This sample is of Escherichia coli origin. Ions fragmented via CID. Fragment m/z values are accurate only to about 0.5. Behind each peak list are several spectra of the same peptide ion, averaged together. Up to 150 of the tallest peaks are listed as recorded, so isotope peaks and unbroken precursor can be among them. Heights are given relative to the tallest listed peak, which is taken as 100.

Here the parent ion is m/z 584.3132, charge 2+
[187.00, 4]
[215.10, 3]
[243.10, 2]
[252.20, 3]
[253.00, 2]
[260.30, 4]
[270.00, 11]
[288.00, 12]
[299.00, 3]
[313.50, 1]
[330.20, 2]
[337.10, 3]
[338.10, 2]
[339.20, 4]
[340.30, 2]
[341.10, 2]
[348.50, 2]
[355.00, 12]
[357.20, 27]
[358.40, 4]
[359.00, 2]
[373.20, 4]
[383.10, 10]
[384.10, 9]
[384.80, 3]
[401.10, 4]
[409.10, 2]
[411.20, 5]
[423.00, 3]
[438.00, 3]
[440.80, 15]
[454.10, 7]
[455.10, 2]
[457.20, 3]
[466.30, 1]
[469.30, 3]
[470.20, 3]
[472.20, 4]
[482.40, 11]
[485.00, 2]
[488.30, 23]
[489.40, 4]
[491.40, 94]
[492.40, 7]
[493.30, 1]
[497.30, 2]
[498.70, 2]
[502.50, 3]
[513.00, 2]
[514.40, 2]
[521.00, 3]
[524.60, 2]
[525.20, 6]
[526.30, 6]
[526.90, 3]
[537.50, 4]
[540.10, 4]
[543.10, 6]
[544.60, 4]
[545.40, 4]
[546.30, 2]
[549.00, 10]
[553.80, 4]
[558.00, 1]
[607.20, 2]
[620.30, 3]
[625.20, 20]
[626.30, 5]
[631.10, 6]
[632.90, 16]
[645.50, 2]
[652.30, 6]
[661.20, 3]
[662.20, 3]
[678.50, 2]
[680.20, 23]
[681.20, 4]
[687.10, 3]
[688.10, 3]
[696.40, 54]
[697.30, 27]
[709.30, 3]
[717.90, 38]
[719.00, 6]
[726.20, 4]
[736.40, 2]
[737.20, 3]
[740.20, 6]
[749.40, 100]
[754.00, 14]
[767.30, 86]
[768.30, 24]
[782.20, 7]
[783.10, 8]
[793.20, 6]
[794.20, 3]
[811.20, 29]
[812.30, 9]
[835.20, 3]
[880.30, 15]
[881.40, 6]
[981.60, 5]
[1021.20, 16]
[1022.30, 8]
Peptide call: ADTIAAHMPLK - 0.99
Modified residues: none; Elemental formula: C51H86N14O15S; Explained intensity: 61%; Cleavages seen: 9 of 10; Source protein: Lon protease (lon, P0A9M0); Taxon: Escherichia coli
Annotated peaks: 187.00 b2, 243.10 y2-NH3, 270.00 b3-H2O, 288.00 b3, 357.20 y3, 358.40 y3 M+1, 383.10 b4-H2O, 401.10 b4, 440.80 y8^2, 454.10 b5-H2O, 455.10 b5-H2O M+1, 472.20 b5, 482.40 y9-H2O^2, 488.30 y4, 489.40 y4 M+1, 491.40 y9^2, 525.20 b6-H2O, 543.10 b6, 549.00 y10^2, 625.20 y5, 626.30 y5 M+1, 662.20 b7-H2O, 680.20 b7, 681.20 b7 M+1, 696.40 y6, 697.30 y6 M+1, 767.30 y7, 768.30 y7 M+1, 793.20 b8-H2O, 794.20 b8-H2O M+1, 811.20 b8, 812.30 b8 M+1, 880.30 y8, 881.40 y8 M+1, 1021.20 b10, 1022.30 b10 M+1